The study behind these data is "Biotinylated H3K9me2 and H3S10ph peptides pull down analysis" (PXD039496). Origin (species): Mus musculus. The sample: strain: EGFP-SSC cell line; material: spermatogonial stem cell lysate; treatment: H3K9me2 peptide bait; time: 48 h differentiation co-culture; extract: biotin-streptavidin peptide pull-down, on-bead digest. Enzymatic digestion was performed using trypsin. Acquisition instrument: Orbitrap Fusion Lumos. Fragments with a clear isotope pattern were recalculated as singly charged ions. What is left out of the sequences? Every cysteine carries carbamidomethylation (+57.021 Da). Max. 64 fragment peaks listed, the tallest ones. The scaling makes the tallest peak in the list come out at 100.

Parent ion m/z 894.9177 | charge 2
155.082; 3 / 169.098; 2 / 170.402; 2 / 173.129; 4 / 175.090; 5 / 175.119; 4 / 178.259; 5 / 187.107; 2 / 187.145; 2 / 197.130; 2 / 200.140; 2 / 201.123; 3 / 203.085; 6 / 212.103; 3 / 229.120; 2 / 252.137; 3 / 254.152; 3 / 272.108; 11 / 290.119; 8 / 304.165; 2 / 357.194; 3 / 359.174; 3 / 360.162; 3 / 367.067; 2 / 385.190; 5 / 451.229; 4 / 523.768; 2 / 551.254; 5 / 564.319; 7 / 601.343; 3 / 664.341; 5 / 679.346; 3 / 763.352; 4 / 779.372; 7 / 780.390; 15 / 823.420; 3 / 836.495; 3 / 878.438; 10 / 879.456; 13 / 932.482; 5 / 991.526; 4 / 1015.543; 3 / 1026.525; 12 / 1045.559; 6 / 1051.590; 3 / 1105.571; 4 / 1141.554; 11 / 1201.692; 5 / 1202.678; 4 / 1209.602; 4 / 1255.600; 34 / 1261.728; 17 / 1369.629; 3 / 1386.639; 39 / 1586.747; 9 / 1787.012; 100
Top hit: AMSIMNS(fo)FVTDIFER
Estimated probability: 90%
PTMs: formylation on S7; Chemical formula: C78H121N19O25S2; Calculated mass: 1787.8222 Da; Precursor mass error: -0.8 ppm; Matched intensity: 47%; Cleavages seen: 13 of 14; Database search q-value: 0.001; Source protein: Histone H2B type 1-A (H2bc1, P70696); Taxon: Mus musculus; Precursor neutral mass: 1787.821 Da; Residues the ladder does not order: A1-M2
Fragment matches: {"1386.639": "y11", "1255.600": "y10", "780.390": "y6", "879.456": "y7", "1026.525": "y8", "1141.554": "y9", "272.108": "b3-18", "1586.747": "y13", "290.119": "b3", "564.319": "y4", "203.085": "b2", "175.090": "a2", "385.190": "b4-18", "451.229": "y3", "173.129": "internal-SI-28", "175.119": "y1", "763.352": "y6-17", "679.346": "y5", "1369.629": "y11-17", "359.174": "internal-IMN", "201.123": "internal-SI", "229.120": "internal-DI", "304.165": "y2"}